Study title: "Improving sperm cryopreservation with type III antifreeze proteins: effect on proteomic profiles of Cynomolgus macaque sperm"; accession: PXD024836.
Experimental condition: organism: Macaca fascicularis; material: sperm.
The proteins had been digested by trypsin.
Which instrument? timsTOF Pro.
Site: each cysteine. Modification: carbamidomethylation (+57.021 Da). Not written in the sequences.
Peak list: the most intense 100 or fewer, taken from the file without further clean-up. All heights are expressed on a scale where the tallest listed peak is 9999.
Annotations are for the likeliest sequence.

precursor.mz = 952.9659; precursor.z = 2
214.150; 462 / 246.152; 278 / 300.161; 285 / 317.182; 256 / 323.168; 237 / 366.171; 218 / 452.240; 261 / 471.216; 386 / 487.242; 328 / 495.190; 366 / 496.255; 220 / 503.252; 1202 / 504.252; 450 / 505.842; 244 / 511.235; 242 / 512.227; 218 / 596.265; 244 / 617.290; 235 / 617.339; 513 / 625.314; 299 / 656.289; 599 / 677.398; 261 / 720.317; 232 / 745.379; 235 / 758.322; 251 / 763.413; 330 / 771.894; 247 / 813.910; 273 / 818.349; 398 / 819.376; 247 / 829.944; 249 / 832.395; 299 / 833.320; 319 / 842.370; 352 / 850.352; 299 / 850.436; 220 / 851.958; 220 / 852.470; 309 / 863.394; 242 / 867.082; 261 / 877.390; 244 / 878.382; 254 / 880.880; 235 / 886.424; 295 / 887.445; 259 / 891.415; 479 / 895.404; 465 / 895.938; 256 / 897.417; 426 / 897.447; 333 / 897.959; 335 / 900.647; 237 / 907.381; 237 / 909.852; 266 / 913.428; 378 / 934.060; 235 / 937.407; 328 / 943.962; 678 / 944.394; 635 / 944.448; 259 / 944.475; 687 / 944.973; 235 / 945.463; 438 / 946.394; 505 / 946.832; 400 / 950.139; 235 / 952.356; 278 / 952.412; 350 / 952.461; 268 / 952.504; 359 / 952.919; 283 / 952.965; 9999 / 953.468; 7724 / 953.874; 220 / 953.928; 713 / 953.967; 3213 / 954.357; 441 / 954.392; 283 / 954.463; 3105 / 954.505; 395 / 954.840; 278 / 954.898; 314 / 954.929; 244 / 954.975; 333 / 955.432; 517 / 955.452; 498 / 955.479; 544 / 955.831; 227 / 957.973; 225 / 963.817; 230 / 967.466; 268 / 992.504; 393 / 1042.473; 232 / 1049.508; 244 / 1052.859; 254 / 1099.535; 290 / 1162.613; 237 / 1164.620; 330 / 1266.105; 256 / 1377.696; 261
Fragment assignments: 246.15 [y2 +AR] | 503.25 [y5 +GEA] | 763.41 [y7 +FI] | 992.50 [y9 +QT] | 1162.61 [y11 +GL] | 625.31 [y12++ +S] | 1377.70 [y13 +Q] | 895.94 [y18++] | 471.22 [b5] | 656.29 [b7 +GQ] | 913.43 [b10 +SGL] | 300.16 [y3-NH3] | 745.38 [y7-H2O] | 887.45 [y18-NH3++] | 366.17 [b4-H2O] | 895.40 [b10-H2O] | 943.96 [parent-H2O++] | 944.45 [parent-NH3++] | 952.97 [parent++] | 504.25 [y5 iso1] | 953.47 [parent++ iso1] | 953.97 [parent++ iso2] | 954.46 [parent++ iso3]
Likeliest peptide: NPATSGQSGLQTFIGEAAR [high]
Modified residues: none
Explained intensity: 56%
Bonds covered: 9 of 18
Measured neutral mass: 1903.917 Da